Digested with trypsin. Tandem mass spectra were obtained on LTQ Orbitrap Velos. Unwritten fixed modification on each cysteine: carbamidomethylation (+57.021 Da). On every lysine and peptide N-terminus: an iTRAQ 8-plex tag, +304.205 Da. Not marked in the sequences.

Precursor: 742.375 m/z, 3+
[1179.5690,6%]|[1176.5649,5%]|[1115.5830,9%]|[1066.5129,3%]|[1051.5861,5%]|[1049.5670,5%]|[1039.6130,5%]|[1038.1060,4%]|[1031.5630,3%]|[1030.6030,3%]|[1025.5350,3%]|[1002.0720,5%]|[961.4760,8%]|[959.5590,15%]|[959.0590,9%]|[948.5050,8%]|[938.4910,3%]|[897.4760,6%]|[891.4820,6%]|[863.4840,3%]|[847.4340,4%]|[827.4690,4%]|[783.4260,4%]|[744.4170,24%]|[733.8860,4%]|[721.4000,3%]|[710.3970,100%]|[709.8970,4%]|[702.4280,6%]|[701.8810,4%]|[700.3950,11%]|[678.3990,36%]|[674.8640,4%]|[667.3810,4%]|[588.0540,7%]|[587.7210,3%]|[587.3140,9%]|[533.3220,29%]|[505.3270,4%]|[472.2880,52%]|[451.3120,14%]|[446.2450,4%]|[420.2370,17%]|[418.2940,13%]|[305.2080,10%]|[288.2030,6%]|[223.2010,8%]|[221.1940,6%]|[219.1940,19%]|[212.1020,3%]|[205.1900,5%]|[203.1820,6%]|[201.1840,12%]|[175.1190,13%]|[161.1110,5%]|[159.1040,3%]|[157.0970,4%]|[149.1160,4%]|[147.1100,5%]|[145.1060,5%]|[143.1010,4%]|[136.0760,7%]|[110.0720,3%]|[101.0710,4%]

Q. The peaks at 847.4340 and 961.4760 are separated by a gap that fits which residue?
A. Between the peaks lies a gap of 114.0420, matching asparagine (N), for which the residue mass is 114.0429.

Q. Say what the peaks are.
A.
175.1190,y1 +R
472.2880,y4 +PTV
587.3140,y5 +D
700.3950,y6 +L
847.4340,y7 +M[Oxidation]
961.4760,y8 +N
1176.5649,y10 +SQ
420.2370,b1 +D
533.3220,b2 +L
744.4170,b4 +PN
891.4820,b5 +F
948.5050,b6 +G
1049.5670,b7 +T
897.4760,y8-CH4SO
1025.5350,y9-CH4SO
505.3270,a2
101.0710,imm(Q)

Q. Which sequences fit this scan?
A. DLPNFGTSQNM[Oxidation]LDPTVR - 0.99

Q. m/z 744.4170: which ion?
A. The ion b4 gives the peak at m/z 744.4170; it corresponds to the first 4 residues (DLPN), charge 1+.